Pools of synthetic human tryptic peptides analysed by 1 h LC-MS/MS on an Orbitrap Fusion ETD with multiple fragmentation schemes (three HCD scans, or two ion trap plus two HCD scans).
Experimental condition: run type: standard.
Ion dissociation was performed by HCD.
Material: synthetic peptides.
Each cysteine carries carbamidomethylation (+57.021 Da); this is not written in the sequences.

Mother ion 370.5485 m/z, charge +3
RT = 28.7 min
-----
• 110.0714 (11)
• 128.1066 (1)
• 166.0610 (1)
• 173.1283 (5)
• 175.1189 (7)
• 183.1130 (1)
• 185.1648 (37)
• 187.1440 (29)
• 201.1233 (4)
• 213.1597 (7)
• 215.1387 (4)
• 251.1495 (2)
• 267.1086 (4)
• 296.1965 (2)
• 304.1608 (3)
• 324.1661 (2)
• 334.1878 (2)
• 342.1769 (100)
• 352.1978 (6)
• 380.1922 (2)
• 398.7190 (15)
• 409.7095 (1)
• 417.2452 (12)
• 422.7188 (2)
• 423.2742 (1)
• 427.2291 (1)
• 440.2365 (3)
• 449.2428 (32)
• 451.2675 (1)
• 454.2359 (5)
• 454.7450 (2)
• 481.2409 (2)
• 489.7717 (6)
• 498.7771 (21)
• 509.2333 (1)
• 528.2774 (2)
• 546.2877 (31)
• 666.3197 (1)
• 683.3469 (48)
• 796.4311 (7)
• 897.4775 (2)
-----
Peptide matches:
1) LVTIHEIER [firm]
Modified residues: none
Formula: C49H84N14O15
Mass error: -0.3 ppm
Share of listed intensity explained: 96%
Precursor neutral mass: 1108.624 Da
Stretches of unproven order: none
Fragment matches:
H immonium	110.0714
int. VT-CO	173.1283
y1	175.1189
int. VT-H2O	183.1130
a2	185.1648
int. TI-CO	187.1440
int. VT	201.1233
b2	213.1597
int. TI	215.1387
int. IH	251.1495
int. HE	267.1086
b3-H2O	296.1965
y2	304.1608
int. TIH-H2O	334.1878
y5++	342.1769
int. TIH	352.1978
int. IHE	380.1922
y6++	398.7190
y3	417.2452
y7-H2O++	440.2365
y7++	449.2428
int. VTIH	451.2675
int. TIHE	481.2409
y8-H2O++	489.7717
y8++	498.7771
int. HEIE	509.2333
y4-H2O	528.2774
y4	546.2877
y5-NH3	666.3197
y5	683.3469
y6	796.4311
y7	897.4775